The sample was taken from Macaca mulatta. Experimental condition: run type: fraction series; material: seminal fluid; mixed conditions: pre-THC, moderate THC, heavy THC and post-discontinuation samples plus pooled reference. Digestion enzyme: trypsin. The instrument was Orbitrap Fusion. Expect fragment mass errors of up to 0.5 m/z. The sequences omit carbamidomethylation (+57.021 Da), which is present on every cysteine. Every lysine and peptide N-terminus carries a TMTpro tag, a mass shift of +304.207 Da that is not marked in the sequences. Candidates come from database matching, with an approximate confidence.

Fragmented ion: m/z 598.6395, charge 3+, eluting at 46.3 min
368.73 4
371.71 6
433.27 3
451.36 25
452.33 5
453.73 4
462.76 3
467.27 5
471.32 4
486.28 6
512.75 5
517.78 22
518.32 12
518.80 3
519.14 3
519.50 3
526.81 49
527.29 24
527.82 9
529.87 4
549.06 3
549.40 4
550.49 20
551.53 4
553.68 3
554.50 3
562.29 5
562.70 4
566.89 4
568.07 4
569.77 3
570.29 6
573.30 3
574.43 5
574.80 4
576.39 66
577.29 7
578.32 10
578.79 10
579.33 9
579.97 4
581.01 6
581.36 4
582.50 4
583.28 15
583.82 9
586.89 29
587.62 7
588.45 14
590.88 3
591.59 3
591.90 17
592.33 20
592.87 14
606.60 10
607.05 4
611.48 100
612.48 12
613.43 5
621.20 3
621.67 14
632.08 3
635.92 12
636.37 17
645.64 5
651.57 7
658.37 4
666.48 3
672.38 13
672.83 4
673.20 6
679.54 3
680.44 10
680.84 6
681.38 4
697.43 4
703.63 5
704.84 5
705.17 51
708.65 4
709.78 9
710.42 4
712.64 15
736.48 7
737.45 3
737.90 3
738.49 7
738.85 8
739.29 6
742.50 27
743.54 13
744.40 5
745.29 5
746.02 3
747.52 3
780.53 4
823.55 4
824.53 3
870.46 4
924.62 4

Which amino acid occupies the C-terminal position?
K, lysine.

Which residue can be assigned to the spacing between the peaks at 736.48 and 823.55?
The spacing of 87.07 matches serine (S), whose residue mass is 87.03.

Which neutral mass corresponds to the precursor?
1792.897 Da, obtained as 3 × (m/z − 1.00728).

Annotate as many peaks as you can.
* 451.36 = y1
* 742.50 = y3
* 870.46 = y4
* 573.30 = b2
* 736.48 = b3
* 823.55 = b4
* 924.62 = b5
* 526.81 = b6++
* 592.33 = b7++
* 672.38 = b8++
* 611.48 = y2 or y7++
* 452.33 = y1 M+1
* 737.45 = b3 M+1
* 743.54 = y3 M+1

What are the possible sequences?
HMYSTQMCK, 99%

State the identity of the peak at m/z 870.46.
The ion at m/z 870.46 is y4, corresponding to the last 4 residues (QMCK), charge 1+.

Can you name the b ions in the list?
b2, b3, b4, b5, b6, b7 and b8.